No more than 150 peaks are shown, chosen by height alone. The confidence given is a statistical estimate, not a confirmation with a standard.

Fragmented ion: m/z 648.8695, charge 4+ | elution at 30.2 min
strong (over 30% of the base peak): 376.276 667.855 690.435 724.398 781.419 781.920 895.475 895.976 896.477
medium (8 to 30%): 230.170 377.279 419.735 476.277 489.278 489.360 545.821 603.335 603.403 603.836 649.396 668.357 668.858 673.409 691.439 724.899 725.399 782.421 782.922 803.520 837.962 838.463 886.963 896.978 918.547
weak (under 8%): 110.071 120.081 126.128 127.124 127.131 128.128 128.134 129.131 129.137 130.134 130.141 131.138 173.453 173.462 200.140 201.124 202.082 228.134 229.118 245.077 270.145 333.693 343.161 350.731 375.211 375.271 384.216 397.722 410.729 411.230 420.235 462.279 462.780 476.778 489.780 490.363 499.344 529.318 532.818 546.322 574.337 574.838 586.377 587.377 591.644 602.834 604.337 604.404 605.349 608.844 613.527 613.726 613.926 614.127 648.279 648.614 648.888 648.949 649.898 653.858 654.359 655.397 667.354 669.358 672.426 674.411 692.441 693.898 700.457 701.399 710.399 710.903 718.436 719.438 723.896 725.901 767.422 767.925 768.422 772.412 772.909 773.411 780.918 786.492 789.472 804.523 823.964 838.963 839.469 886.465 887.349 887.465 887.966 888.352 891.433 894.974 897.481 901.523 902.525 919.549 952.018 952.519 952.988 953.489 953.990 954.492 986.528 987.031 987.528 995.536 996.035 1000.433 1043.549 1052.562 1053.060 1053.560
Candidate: [TMT6plex]-TC[Carbamidomethyl]EK[TMT6plex]LDELNIDISNIK[TMT6plex] [99%]
Molecular formula: C104[13C]12H197N24[15N]3O36S; Share of listed intensity explained: 80%; Cleavages seen: 12 of 15; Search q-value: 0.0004; Protein: Glycerol kinase 2 (GK2, Q14410); Protein's organism: Homo sapiens; Measured neutral mass: 2591.449 Da; Order not fixed by the main ion series: T1-K4
Annotated peaks: 126.128 reporter ion, 127.124 reporter ion, 127.131 reporter ion, 128.128 reporter ion, 128.134 reporter ion, 129.131 reporter ion, 129.137 reporter ion, 130.134 reporter ion, 130.141 reporter ion, 131.138 reporter ion, 200.140 internal-LN-28, 201.124 internal-IS, 202.082 internal-SN, 228.134 internal-LN, 229.118 internal-LD, 230.170 intact tag, 245.077 internal-DE, 343.161 internal-NID, 376.276 y1, 377.279 y1 M+1, 489.278 b4^2+, 489.360 y2, 489.780 b4^2+ M+1, 490.363 y2 M+1, 545.821 b5^2+, 546.322 b5^2+ M+1, 586.377 y3-17, 587.377 y3-17 M+1, 603.335 b6^2+, 603.403 y3, 603.836 b6^2+ M+1, 604.337 b6^2+ M+2, 604.404 y3 M+1, 667.855 b7^2+, 668.357 b7^2+ M+1, 668.858 b7^2+ M+2, 669.358 b7^2+ M+3, 672.426 y4-18, 673.409 y4-17, 674.411 y4-17 M+1, 690.435 y4, 691.439 y4 M+1, 692.441 y4 M+2, 724.398 b8^2+, 724.899 b8^2+ M+1, 725.399 b8^2+ M+2, 725.901 b8^2+ M+3, 772.412 b9-18^2+, 772.909 b9-17^2+, 773.411 b9-17^2+ M+1, 781.419 b9^2+, 781.920 b9^2+ M+1, 782.421 b9^2+ M+2, 782.922 b9^2+ M+3, 786.492 y5-17, 803.520 y5, 804.523 y5 M+1, 837.962 b10^2+, 838.463 b10^2+ M+1, 838.963 b10^2+ M+2, 839.469 b10^2+ M+3, 886.465 b11-18^2+, 886.963 b11-17^2+, 887.465 b11-17^2+ M+1, 887.966 b11-17^2+ M+2, 895.475 b11^2+, 895.976 b11^2+ M+1, 896.477 b11^2+ M+2, 896.978 b11^2+ M+3, 901.523 y6-17, 902.525 y6-17 M+1, 918.547 y6, 919.549 y6 M+1, 952.018 b12^2+, 952.519 b12^2+ M+1, 986.528 b13-18^2+, 987.031 b13-18^2+ M+1, 987.528 b13-18^2+ M+2, 995.536 b13^2+, 996.035 b13^2+ M+1, 1043.549 b14-18^2+, 1052.562 b14^2+, 1053.060 b14^2+ M+1, 1053.560 b14^2+ M+2

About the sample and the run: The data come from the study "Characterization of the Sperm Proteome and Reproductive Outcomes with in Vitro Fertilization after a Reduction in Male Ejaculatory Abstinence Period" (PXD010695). The sample was sourced from Homo sapiens. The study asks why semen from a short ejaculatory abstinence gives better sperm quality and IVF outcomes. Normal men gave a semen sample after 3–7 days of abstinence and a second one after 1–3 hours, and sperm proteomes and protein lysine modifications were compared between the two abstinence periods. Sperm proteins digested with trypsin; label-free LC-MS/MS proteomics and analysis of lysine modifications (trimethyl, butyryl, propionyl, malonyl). Recorded for this sample: material: sperm from semen; clinical group: normal. Protein cleavage by trypsin. Mass spectrometer: Orbitrap Fusion. Fragmentation method: HCD.